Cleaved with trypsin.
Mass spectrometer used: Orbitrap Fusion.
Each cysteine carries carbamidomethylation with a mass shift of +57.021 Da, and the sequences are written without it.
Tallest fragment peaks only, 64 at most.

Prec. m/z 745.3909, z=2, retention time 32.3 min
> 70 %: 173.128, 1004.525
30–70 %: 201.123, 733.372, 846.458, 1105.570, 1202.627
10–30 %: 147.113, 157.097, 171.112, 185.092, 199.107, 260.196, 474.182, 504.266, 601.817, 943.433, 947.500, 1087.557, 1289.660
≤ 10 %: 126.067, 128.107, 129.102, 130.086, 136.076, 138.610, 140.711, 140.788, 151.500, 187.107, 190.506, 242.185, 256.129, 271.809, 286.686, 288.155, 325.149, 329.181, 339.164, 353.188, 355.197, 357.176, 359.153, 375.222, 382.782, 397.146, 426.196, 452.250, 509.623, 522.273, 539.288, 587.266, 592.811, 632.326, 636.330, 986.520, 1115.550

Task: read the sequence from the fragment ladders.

The 2+ precursor at m/z 745.3909 corresponds to a neutral mass of 1488.767 Da.

Starting from water plus a proton (19.018), the y series reads from the C-terminus:
y1 147.113: +128.095 = K
y2 260.196: +113.083 = L/I
y3 375.222: +115.026 = D
y4 504.266: +129.044 = E
y5 632.326: +128.060 = Q
y6 733.372: +101.046 = T
y7 846.458: +113.086 = L/I
y8 947.500: +101.042 = T
y9 1004.525: +57.025 = G
y10 1105.570: +101.045 = T
y11 1202.627: +97.057 = P
y12 1289.660: +87.033 = S
End of the y ladder to MH+: 200.11 = a gap that may be L/I + S, or T + V (this step gives no order)

b ladder from the N-terminus, baseline proton = 1.007:
b2 201.123: +200.116 = a gap that may be L/I + S, or T + V (this step gives no order)
b3 288.155: +87.032 = S
b 986.520: +698.365 = residues left unassigned
b 1115.550: +129.030 = E
Interval from the last b ion to the full peptide (MH+ less H2O): 356.21 = residues left unassigned

Result: [gap 200.116]SPTGTLTQEDLK, incomplete where a mass is shown. Read L as L or I.

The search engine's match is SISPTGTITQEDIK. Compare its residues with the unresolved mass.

200.116 Da is SI, whose residues add up to 200.116.
Calculated mass 1488.767 Da; observed 1488.767 Da.

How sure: 0.99
Assigned peaks: a2 = 173.128 | y9 = 1004.525 | y6 = 733.372 | b2 = 201.123 | y10 = 1105.570 | y7 = 846.458 | y11 = 1202.627 | y2 = 260.196 | internal PT = 199.107 | y8 = 947.500 | internal PT-CO = 171.112 | y4 = 504.266 | internal SP-CO = 157.097 | internal TQED = 474.182 | y1 = 147.113 | y11^2 = 601.817 | y12 = 1289.660 | y10-H2O = 1087.557 | internal SP = 185.092 | y3 = 375.222 | b11 = 1115.550 | b3 = 288.155 | y1-H2O = 129.102 | y1-NH3 = 130.086 | y5 = 632.326 | internal PTGT = 357.176 | y11-H2O^2 = 592.811 | y12-H2O^2 = 636.330 | b10 = 986.520 | internal PTG = 256.129 | y2-H2O = 242.185 | internal TQE = 359.153